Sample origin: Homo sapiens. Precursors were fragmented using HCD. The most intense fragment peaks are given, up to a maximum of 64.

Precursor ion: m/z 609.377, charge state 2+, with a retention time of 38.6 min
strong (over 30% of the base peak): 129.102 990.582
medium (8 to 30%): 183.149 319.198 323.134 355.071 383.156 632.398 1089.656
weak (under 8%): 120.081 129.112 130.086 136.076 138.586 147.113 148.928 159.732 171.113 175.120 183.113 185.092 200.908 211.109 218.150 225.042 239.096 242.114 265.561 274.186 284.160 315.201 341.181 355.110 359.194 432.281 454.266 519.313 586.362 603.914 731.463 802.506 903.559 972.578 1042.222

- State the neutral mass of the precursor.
  1216.739 Da; that is (m/z − 1.00728) times 2.

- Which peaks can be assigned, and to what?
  {"147.113": "y_1", "218.150": "y_2", "319.198": "y_3", "432.281": "y_4", "519.313": "y_5", "632.398": "y_6", "731.463": "y_7", "802.506": "y_8", "903.559": "y_9", "990.582": "y_10", "1089.656": "y_11", "315.201": "b_3", "586.362": "b_6", "129.102": "y_1-H2O", "130.086": "y_1-NH3", "972.578": "y_10-H2O", "359.194": "internal VSTA"}

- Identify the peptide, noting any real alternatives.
  1. KVSTAVLSITAK (confidence 0.99)